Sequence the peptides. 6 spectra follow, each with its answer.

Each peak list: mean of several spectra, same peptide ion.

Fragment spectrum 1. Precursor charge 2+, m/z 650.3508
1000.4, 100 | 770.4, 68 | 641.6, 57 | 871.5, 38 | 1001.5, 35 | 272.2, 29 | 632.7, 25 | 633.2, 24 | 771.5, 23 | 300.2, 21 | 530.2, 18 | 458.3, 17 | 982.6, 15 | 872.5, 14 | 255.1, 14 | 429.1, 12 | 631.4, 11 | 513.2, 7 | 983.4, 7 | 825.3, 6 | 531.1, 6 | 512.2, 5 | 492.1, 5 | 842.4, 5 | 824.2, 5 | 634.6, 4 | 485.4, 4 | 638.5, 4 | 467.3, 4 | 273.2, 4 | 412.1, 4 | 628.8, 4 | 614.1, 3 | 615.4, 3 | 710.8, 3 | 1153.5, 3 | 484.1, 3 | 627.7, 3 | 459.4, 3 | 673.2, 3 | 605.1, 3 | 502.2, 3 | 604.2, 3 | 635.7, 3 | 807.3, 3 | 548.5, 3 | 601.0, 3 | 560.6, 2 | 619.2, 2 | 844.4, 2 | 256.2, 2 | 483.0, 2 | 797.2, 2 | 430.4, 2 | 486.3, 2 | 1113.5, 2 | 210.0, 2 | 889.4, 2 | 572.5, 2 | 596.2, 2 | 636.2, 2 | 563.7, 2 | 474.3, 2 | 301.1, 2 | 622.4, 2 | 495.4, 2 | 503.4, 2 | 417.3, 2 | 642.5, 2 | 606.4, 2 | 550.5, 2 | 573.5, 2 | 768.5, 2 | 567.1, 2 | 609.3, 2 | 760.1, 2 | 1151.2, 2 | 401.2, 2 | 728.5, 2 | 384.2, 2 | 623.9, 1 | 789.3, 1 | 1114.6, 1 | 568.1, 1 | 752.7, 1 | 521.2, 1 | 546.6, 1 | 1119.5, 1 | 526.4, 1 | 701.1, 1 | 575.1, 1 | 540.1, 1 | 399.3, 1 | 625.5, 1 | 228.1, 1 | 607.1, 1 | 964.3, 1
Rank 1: WIETPTNPTLK (very high, 99%)
Share of listed intensity explained: 66%
Backbone bonds with an ion: 6 of 10
Taxon: Rattus norvegicus
Peak annotations: 272.2 [a2], 300.2 [b2], 429.1 [b3], 458.3 [y4], 459.4 [y4 M+1], 502.2 [a4], 512.2 [b4-H2O], 530.2 [b4], 531.1 [b4 M+1], 641.6 [precursor-H2O++], 770.4 [y7], 771.5 [y7 M+1], 825.3 [b7-NH3], 842.4 [b7], 871.5 [y8], 872.5 [y8 M+1], 982.6 [y9-H2O], 1000.4 [y9], 1001.5 [y9 M+1], 1113.5 [y10], 1114.6 [y10 M+1], 1153.5 [b10]

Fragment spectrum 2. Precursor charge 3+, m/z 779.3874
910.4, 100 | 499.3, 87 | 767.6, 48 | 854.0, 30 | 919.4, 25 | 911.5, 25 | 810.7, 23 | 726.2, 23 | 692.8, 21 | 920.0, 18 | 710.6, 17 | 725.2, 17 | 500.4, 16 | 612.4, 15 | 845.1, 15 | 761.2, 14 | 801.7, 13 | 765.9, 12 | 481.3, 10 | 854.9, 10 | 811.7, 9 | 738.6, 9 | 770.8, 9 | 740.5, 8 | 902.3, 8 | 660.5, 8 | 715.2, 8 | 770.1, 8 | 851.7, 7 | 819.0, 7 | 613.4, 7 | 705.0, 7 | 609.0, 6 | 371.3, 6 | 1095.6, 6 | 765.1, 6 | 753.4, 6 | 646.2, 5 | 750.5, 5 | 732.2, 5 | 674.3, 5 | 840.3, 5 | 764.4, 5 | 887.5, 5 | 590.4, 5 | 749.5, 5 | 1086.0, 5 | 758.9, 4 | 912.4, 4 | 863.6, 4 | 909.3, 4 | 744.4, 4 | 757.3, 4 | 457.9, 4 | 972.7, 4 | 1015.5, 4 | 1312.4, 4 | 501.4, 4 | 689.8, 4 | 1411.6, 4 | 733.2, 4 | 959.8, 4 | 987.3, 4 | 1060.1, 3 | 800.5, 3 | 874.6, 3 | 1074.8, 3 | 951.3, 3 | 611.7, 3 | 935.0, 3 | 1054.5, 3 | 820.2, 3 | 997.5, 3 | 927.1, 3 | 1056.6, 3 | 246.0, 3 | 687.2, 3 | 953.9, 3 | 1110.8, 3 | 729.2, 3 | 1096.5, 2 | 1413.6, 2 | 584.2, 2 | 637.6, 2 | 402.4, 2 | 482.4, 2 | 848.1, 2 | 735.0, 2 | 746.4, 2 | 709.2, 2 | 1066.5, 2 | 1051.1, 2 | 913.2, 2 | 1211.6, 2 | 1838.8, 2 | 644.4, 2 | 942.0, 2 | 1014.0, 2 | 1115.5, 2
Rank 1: TGSPGGPGVGGSPGGGAAGASTSLPPSAK (high, 90%)
Share of listed intensity explained: 49%
Backbone bonds with an ion: 11 of 28
Taxon: Rattus norvegicus
Peak annotations: 402.4 [y4], 481.3 [y5-H2O], 499.3 [y5], 500.4 [y5 M+1], 590.4 [b16++], 612.4 [y6], 613.4 [y6 M+1], 710.6 [b9], 725.2 [b20++], 749.5 [b10-H2O], 767.6 [b10], 800.5 [y8], 810.7 [b22-H2O++], 854.0 [b23-H2O++], 887.5 [y9], 910.4 [b24-H2O++], 919.4 [b24++], 1015.5 [y11], 1060.1 [b27++], 1095.6 [b28++]

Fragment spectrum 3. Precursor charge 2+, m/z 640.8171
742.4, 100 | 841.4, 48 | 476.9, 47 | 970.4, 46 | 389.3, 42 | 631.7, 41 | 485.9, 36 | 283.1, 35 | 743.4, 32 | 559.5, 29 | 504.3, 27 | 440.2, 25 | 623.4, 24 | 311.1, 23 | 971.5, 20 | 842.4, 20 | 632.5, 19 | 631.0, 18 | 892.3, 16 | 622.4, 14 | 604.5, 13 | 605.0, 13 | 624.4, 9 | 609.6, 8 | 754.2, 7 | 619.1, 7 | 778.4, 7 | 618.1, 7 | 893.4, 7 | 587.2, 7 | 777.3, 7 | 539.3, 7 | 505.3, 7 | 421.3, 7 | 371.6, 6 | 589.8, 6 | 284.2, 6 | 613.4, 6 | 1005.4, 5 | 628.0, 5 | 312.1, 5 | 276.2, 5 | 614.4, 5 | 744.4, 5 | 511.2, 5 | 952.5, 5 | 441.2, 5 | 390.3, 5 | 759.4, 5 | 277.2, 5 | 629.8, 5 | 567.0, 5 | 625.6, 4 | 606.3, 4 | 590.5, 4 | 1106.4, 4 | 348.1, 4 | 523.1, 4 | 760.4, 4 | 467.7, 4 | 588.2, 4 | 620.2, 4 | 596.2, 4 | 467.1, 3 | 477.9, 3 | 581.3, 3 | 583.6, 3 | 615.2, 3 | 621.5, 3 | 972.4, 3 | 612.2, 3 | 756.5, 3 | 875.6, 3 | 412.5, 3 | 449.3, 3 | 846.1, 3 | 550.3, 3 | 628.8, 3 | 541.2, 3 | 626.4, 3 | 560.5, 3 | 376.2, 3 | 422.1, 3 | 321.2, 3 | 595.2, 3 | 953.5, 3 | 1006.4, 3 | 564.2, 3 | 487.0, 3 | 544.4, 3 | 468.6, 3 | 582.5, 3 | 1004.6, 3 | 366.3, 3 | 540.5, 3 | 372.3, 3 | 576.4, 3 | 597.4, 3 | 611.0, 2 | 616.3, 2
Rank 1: YFEVTHDITR (very high, 99%)
Share of listed intensity explained: 68%
Backbone bonds with an ion: 7 of 9
Taxon: Rattus norvegicus
Peak annotations: 276.2 [y2], 283.1 [a2], 311.1 [b2], 389.3 [y3], 390.3 [y3 M+1], 440.2 [b3], 441.2 [b3 M+1], 476.9 [y8-H2O++], 485.9 [y8++], 504.3 [y4], 505.3 [y4 M+1], 511.2 [a4], 539.3 [b4], 559.5 [y9++], 622.4 [b5-H2O], 623.4 [y5-H2O], 624.4 [y5-H2O M+1], 631.7 [precursor-H2O++], 742.4 [y6], 743.4 [y6 M+1], 759.4 [b6-H2O], 777.3 [b6], 841.4 [y7], 842.4 [y7 M+1], 892.3 [b7], 893.4 [b7 M+1], 952.5 [y8-H2O], 970.4 [y8], 971.5 [y8 M+1], 1005.4 [b8], 1006.4 [b8 M+1]

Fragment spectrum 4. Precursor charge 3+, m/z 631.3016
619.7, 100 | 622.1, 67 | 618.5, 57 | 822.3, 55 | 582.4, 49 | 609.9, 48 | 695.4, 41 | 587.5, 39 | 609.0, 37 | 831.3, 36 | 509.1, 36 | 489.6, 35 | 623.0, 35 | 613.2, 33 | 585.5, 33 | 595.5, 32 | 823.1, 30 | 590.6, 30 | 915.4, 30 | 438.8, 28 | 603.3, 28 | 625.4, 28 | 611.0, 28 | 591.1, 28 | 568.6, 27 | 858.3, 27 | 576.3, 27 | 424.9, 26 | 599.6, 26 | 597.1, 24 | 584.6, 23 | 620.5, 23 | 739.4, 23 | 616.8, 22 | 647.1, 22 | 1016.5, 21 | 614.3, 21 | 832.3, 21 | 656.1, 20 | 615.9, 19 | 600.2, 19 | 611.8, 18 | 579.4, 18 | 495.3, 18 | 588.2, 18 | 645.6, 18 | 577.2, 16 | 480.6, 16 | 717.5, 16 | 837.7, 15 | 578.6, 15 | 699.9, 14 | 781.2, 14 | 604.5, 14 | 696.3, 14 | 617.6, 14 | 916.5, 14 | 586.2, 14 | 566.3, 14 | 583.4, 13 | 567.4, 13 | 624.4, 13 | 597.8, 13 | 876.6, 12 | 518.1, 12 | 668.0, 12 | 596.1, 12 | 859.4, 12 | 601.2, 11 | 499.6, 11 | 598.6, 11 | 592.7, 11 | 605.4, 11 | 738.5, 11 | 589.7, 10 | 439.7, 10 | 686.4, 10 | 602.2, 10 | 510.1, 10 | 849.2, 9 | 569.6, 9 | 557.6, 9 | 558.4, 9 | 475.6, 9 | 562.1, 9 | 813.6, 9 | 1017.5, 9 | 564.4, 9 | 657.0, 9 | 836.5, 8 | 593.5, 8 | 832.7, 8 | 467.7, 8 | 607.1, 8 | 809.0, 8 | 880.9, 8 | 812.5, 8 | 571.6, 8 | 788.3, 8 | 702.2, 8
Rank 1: VSRELPGHTGYLSC[Carbamidomethyl]C[Carbamidomethyl]R (very high, 99%)
Share of listed intensity explained: 22%
Backbone bonds with an ion: 8 of 15
Peak annotations: 438.8 [b8++], 489.6 [b9++], 495.3 [y3], 509.1 [y8++], 518.1 [b10++], 582.4 [y4], 583.4 [y4 M+1], 585.5 [b5], 599.6 [b11++], 656.1 [b12++], 695.4 [y5], 696.3 [y5 M+1], 702.2 [y12-H2O++], 739.4 [b7], 876.6 [b8], 915.4 [y7], 916.5 [y7 M+1], 1016.5 [y8], 1017.5 [y8 M+1]

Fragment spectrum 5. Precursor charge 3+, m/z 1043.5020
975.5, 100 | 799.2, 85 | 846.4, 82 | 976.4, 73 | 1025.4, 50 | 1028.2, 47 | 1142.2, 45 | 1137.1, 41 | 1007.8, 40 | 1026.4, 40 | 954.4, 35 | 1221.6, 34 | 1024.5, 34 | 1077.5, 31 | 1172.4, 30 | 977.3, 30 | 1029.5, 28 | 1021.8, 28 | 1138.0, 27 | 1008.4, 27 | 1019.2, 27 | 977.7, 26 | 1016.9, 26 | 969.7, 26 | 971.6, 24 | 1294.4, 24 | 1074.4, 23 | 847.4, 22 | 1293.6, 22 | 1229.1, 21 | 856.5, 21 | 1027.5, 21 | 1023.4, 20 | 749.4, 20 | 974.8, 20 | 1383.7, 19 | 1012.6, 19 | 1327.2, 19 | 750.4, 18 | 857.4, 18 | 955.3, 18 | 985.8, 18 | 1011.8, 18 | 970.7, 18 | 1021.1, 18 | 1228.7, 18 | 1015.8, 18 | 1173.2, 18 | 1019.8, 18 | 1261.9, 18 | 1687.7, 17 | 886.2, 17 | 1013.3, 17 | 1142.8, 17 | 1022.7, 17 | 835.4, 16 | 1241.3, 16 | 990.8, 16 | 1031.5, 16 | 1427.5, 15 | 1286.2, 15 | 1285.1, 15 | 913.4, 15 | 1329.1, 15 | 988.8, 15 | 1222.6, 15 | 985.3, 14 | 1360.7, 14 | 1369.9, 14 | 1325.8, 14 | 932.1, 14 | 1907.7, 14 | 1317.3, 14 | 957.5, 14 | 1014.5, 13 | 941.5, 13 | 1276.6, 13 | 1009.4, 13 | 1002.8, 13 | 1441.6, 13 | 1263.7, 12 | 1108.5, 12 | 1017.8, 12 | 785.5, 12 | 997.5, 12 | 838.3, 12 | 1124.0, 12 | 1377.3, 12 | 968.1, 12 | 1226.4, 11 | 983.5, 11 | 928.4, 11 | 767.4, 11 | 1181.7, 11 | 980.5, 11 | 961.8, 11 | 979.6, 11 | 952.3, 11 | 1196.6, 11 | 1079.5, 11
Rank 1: SSPSLSILAGGQC[Carbamidomethyl]NESVGYFVEPC[Carbamidomethyl]IIESK (high, 90%)
Share of listed intensity explained: 36%
Backbone bonds with an ion: 13 of 28
Taxon: Rattus norvegicus
Peak annotations: 749.4 [y6], 767.4 [b8-H2O], 785.5 [b8], 846.4 [y7], 847.4 [y7 M+1], 856.5 [b9], 913.4 [b10], 954.4 [b19++], 957.5 [y8-H2O], 975.5 [y8], 976.4 [y8 M+1], 1028.2 [b20++], 1074.4 [y9], 1077.5 [b21++], 1108.5 [y19++], 1137.1 [y20++], 1142.2 [b22++], 1172.4 [y21++], 1221.6 [y10], 1222.6 [y10 M+1], 1229.1 [y22++], 1327.2 [b25++], 1329.1 [y24++], 1383.7 [b26++], 1441.6 [y12], 1687.7 [b17]

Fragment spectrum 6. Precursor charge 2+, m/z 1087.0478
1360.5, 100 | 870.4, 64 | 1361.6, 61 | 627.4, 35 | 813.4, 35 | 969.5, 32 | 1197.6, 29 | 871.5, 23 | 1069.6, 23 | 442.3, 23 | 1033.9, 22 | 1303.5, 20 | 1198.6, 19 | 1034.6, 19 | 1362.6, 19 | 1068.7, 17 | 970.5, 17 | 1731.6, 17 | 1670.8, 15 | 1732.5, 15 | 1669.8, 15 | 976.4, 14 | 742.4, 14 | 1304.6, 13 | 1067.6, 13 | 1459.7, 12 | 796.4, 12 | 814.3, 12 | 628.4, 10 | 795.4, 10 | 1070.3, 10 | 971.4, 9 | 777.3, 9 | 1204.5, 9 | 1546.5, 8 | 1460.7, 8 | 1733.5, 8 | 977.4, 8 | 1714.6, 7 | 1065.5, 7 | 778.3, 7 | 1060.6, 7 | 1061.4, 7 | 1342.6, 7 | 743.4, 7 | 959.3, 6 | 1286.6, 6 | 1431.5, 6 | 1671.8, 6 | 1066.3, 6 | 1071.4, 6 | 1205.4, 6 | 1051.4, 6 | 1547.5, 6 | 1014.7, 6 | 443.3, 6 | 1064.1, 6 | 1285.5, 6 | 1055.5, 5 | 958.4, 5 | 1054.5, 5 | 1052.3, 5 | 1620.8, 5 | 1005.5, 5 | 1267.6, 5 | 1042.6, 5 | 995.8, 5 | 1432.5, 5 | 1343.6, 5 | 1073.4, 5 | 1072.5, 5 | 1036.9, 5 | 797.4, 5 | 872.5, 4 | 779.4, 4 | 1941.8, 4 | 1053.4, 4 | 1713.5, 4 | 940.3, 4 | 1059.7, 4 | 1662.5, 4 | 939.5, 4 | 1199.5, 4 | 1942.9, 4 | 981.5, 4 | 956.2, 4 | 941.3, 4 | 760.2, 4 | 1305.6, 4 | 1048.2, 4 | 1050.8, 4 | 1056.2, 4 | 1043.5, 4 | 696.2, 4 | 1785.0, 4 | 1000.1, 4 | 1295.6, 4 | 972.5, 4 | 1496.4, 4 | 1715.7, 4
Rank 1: SSSQNPLVYLDVGADGQPLGR (very high, 99%)
Share of listed intensity explained: 54%
Backbone bonds with an ion: 9 of 20
Taxon: Rattus norvegicus
Peak annotations: 442.3 [y4], 443.3 [y4 M+1], 627.4 [y6], 628.4 [y6 M+1], 742.4 [y7], 743.4 [y7 M+1], 795.4 [b8-H2O or y8-H2O], 796.4 [b8-NH3 or y8-NH3], 813.4 [y8 or b8], 870.4 [y9], 871.5 [y9 M+1], 958.4 [b9-H2O], 969.5 [y10], 970.5 [y10 M+1], 976.4 [b9], 977.4 [b9 M+1], 1034.6 [y20-H2O++], 1197.6 [y12], 1198.6 [y12 M+1], 1204.5 [b11], 1205.4 [b11 M+1], 1286.6 [b12-NH3], 1303.5 [b12], 1304.6 [b12 M+1], 1360.5 [y13 or b13], 1459.7 [y14], 1460.7 [y14 M+1], 1669.8 [y16], 1670.8 [y16 M+1], 1941.8 [b19], 1942.9 [b19 M+1]

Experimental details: The origin of the sample is Rattus norvegicus. Which fragmentation method? CID. Low-resolution MS/MS; allow 0.5 m/z on fragment masses.